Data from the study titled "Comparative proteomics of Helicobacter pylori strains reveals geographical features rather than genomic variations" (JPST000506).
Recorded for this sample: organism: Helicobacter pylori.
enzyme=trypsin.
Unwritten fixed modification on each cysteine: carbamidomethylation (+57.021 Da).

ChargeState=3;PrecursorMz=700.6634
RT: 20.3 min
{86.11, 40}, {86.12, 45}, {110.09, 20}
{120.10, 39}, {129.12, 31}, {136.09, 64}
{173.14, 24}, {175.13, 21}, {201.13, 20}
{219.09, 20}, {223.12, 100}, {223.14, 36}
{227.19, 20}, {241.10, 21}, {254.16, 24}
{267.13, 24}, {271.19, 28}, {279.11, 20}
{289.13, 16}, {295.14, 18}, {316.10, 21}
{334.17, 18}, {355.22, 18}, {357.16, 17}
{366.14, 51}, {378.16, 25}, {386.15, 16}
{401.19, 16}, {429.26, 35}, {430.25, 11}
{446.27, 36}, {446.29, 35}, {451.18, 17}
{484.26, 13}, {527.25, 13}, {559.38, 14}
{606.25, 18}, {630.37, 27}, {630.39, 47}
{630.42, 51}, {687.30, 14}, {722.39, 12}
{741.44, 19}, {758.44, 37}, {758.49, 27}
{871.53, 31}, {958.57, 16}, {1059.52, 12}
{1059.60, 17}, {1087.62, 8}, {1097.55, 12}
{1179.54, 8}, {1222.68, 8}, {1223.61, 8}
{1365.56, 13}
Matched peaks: imm. R 129.12 | y2-NH3(2+) 136.09 | b3 366.14 | y4-NH3 429.26 | y4 446.27 | y6 630.39 | y7-NH3 741.44 | y7 758.44 | y8 871.53 | y9 958.57 | y10 1059.60 | y11 1222.68
Top hit: SYDMSYMYTSLQAISAIR (prob. 90%)
Formula: C92H142N22O30S2; Calculated monoisotopic mass: 2098.9704 Da; Error: -0.9 ppm; Neutral mass: 2098.968 Da; Order taken from the database: S1-D3, M4-M7, A13-I14, S15-R18